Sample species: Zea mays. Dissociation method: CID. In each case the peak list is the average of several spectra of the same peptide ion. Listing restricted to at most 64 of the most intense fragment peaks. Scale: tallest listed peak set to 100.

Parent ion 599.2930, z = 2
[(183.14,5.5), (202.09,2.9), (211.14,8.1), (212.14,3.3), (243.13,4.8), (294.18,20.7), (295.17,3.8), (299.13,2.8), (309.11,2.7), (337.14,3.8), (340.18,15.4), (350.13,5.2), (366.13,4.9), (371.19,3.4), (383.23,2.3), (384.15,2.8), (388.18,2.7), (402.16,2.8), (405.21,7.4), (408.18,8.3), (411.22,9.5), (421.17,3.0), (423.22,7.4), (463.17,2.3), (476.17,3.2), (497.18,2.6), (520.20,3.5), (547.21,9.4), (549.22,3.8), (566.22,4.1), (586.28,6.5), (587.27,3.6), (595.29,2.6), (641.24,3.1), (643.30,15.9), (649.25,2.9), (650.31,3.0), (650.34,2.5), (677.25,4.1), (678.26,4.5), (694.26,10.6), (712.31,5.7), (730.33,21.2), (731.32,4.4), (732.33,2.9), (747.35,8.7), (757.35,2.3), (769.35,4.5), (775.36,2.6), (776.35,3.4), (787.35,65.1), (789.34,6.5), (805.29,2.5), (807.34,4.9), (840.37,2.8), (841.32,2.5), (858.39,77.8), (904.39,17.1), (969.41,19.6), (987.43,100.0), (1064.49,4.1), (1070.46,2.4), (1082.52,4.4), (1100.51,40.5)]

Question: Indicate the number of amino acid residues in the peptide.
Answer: 11 residues long.

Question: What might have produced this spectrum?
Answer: PLEAGSGYEFK (very strong)

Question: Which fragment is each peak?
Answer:
a_2: 183.14
b_2: 211.14
internal LE: 243.13
y_2: 294.18
y_2 M+1: 295.17
b_3: 340.18
internal GYE: 350.13
internal LEAG: 371.19
a_4: 383.23
y_3-H2O: 405.21
b_4: 411.22
y_3: 423.22
y_4: 586.28
y_4 M+1: 587.27
y_5: 643.30
y_6-H2O: 712.31
y_6: 730.33
a_8: 747.35
b_8-H2O: 757.35
y_7-H2O: 769.35
b_8: 775.36
y_7: 787.35
y_8-H2O: 840.37
y_8: 858.39
b_9: 904.39
y_9-H2O: 969.41
y_9: 987.43
y_10: 1100.51

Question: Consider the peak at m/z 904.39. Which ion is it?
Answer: Assignment for m/z 904.39: b_9, i.e. the first 9 residues (PLEAGSGYE), charge 1+.